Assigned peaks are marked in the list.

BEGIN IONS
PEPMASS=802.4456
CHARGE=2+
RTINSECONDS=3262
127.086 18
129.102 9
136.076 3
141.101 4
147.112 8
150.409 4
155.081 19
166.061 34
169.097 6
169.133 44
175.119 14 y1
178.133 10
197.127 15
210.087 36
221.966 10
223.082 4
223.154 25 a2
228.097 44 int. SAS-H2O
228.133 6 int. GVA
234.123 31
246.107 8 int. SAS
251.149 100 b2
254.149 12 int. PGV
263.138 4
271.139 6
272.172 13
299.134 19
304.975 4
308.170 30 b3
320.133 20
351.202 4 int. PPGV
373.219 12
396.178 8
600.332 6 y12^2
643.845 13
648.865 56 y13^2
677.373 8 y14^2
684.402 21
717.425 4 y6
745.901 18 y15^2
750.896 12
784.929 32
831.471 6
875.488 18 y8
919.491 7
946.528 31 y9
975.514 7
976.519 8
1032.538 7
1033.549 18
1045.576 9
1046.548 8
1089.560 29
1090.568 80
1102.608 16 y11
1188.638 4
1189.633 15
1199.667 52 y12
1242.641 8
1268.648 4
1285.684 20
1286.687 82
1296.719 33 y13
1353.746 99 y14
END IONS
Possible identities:
  LHGPPGVASASQLLTR - high
Modifications: none
Chemical formula: C70H118N22O21
Calculated mass: 1602.8842 Da
Bond coverage: 9 of 15
Source protein: Integrator complex subunit 5 (Ints5, Q8CHT3)
Residues: 660-675
Observed mass: 1602.877 Da

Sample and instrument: The analysed material came from Mus musculus. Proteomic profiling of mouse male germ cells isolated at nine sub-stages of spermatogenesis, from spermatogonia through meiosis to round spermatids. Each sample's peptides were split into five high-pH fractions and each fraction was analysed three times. Sample details: material: male germ cells; fraction: fraction 5. Digestion: trypsin. Instrument and fragmentation method: Q Exactive HF, HCD.